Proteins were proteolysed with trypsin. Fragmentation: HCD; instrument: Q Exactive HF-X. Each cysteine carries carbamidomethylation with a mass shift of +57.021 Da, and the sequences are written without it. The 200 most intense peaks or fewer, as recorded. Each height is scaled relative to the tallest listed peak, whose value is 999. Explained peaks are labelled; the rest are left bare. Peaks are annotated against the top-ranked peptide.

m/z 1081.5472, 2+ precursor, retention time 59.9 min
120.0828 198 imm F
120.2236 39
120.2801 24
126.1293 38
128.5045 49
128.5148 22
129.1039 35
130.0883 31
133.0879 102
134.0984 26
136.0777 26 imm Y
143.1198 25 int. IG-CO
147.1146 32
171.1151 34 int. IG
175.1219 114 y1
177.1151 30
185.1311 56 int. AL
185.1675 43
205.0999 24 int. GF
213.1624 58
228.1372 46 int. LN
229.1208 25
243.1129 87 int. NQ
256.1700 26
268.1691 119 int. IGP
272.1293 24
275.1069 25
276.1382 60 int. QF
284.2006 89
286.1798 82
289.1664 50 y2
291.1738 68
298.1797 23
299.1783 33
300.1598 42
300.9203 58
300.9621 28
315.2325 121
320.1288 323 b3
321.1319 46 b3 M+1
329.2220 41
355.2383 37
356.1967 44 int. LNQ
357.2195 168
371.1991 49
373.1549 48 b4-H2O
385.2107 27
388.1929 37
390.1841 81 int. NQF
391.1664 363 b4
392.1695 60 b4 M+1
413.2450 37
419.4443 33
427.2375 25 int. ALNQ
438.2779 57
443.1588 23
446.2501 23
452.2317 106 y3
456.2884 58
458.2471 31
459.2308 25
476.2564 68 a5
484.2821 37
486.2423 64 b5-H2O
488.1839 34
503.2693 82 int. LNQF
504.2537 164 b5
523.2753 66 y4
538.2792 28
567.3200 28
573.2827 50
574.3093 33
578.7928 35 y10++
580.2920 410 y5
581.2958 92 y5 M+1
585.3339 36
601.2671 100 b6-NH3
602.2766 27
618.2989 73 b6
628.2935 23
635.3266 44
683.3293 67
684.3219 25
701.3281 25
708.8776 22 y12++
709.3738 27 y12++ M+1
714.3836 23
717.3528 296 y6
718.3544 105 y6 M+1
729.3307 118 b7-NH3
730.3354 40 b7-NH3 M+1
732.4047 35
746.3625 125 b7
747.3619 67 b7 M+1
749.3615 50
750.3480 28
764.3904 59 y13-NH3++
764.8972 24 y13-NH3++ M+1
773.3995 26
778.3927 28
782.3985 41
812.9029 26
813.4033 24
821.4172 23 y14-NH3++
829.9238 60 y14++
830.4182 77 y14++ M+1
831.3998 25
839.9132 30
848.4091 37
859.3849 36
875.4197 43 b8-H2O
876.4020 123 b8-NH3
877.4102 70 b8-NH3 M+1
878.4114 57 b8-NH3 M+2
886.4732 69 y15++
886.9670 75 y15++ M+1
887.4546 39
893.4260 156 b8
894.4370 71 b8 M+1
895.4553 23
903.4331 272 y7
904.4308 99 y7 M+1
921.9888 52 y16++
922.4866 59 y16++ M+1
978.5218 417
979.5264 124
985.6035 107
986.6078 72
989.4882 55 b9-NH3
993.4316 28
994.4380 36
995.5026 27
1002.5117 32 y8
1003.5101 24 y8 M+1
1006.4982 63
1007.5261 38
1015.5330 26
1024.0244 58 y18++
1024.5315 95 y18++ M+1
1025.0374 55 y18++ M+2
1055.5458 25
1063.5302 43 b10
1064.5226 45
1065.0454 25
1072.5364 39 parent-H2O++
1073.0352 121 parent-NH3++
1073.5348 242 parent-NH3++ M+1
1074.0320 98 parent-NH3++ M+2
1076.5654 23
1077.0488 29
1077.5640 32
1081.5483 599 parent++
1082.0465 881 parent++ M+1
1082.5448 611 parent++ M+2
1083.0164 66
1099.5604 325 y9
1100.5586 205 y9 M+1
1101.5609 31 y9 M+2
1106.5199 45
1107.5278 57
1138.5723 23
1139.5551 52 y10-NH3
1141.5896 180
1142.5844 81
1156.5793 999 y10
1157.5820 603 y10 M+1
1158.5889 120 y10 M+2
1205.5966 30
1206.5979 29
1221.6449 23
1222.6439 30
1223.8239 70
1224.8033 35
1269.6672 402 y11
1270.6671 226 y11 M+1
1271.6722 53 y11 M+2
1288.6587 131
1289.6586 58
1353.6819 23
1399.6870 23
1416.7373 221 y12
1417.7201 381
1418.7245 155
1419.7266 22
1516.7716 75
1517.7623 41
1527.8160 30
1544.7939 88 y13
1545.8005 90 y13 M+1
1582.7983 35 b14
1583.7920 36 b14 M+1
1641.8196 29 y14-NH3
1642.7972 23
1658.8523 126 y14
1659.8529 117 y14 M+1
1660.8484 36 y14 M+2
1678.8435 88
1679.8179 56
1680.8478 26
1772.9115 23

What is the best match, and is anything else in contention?
DGFALNQFIGPVWHGAYNR
Confidence: very strong
Not ruled out: none close

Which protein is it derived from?
pyridoxal kinase (thiD, A0A1D2L2T2, Brochothrix thermosphacta), residues 249 to 267; the same sequence is also encoded elsewhere (other genes: 1).

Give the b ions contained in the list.
b3, b4, b5, b6, b7, b8, b10 and b14.